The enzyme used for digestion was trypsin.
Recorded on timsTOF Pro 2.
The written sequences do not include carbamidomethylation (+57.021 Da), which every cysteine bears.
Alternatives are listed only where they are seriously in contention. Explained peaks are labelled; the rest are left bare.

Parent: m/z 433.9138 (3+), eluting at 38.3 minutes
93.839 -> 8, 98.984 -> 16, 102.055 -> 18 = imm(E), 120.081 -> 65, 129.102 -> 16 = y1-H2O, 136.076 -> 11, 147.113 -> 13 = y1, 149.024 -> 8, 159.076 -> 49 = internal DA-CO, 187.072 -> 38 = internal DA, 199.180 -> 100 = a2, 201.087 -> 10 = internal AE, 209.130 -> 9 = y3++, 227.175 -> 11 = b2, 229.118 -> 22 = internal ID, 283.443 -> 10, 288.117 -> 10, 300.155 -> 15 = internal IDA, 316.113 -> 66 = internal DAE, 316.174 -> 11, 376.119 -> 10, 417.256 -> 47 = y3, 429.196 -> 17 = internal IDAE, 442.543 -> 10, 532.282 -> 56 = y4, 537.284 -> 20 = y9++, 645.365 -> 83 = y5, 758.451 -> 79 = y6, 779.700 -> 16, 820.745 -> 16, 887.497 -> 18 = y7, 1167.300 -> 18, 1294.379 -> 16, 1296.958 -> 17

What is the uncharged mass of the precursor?
From (m/z − 1.00728) × 3 we get 1298.720 Da.

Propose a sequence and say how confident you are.
IIDAEILDNRK - 0.99

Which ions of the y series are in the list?
y1, y3, y4, y5, y6, y7 and y9.

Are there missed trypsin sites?
Cleavage was missed after R10, for a total of 1.

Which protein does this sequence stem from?
Major vault protein (GSPATT00026867001, A0EGV2), residues 222 to 232 (not unique: other genes encoding it, 1).

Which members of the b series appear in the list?
b2.